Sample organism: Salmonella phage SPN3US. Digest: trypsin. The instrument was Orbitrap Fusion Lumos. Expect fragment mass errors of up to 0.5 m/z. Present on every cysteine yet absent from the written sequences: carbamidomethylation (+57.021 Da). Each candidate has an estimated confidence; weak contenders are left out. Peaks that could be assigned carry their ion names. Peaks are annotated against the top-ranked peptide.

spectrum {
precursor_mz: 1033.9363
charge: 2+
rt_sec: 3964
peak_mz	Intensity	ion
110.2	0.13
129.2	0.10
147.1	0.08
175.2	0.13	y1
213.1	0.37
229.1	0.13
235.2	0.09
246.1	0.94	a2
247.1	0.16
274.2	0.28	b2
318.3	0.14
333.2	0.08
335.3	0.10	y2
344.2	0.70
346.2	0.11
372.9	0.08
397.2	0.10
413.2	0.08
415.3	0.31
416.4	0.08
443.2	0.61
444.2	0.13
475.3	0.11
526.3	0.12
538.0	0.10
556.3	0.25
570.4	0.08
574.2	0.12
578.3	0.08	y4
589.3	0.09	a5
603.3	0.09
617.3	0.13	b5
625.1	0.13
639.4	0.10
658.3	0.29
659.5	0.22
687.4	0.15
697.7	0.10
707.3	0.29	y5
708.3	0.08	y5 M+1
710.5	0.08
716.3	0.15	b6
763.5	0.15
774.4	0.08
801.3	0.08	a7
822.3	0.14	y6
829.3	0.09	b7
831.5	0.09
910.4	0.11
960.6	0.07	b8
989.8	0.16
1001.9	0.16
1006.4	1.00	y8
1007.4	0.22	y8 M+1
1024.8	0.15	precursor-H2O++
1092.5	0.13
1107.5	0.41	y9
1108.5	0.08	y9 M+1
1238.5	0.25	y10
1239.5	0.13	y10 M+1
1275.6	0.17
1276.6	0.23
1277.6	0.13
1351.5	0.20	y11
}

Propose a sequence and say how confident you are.
CIPDMVIMTPSDENECR
Estimated confidence: 0.99

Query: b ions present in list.
b2, b5, b6, b7 and b8.

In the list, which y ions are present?
y1, y2, y4, y5, y6, y8, y9, y10 and y11.

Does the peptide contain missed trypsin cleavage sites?
No site was missed.

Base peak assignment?
The peak at m/z 1006.4 is y8: the last 8 residues (PSDENECR), charge 1+.